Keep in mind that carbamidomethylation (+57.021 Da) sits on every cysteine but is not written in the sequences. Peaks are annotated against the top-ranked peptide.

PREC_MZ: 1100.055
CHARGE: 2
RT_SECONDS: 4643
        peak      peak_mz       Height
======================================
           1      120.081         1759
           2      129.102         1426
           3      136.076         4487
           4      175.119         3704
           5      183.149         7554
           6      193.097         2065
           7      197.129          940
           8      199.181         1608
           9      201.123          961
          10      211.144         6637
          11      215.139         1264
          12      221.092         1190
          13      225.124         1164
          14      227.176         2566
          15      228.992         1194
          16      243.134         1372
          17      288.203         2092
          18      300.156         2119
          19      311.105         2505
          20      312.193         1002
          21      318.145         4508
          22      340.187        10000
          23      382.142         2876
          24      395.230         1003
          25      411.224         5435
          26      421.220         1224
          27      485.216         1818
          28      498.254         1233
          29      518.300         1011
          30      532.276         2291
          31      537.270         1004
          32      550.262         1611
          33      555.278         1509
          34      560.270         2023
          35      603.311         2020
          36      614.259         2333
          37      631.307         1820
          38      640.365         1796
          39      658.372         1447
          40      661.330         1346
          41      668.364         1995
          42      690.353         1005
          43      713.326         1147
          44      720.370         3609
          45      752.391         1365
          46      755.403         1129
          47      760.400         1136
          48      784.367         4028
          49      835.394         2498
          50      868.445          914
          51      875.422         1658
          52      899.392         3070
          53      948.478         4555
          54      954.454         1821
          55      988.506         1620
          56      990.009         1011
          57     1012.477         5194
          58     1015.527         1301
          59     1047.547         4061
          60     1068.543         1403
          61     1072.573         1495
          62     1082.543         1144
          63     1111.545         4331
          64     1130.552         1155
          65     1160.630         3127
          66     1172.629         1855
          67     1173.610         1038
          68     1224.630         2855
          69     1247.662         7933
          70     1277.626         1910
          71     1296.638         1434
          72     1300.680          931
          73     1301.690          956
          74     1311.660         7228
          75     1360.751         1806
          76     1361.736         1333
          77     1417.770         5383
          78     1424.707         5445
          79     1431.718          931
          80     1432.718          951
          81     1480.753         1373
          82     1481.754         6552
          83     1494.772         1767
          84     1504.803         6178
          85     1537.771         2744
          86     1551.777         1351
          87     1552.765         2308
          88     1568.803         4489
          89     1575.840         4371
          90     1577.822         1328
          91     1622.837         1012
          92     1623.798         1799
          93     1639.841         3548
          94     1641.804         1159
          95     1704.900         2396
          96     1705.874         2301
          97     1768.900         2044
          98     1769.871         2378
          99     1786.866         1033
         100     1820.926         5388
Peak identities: y1 (175.119) | y3 (485.216) | y4 (614.259) | y5 (713.326) | y6 (784.367) | y7 (899.392) | y8 (1012.477) | y9 (1111.545) | y10 (1224.630) | y11 (1311.660) | y13 (1481.754) | y14 (1568.803) | y15 (1639.841) | y18²⁺ (990.009) | b2 (221.092) | b3 (318.145) | b5 (560.270) | b6 (631.307) | y3-CH4SO (421.220) | y4-CH4SO (550.262) | y6-CH4SO (720.370) | y7-CH4SO (835.394) | y8-CH4SO (948.478) | y9-CH4SO (1047.547) | y10-CH4SO (1160.630) | y11-CH4SO (1247.662) | y12-CH4SO (1360.751) | y13-CH4SO (1417.770) | y14-CH4SO (1504.803) | y14-NH3 (1551.777) | y15-CH4SO (1575.840) | a2 (193.097) | a5 (532.276) | a6 (603.311) | internal LDA (300.156) | internal PLE (340.187) | internal PLEA (411.224) | internal PLEAS (498.254) | internal PLEASG (555.278) | Y immonium (136.076)
Plausible peptides:
1. GYPLEASGLSLVLDAVEYM[Oxidation]R, probability 99%
Molecular formula: C98H155N23O32S | Matched intensity: 56% | Bonds covered: 15 of 19 | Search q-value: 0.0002 | Measured neutral mass: 2198.095 Da

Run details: Sample conditions: organism: Metallosphaera javensis and Candidatus Micrarchaeota ARM-1; material: whole cells; treatment: co-culture with symbiont ARM-1. Digestion of the proteins employed trypsin. Note that the data were acquired on Orbitrap Exploris 480 with HCD fragmentation.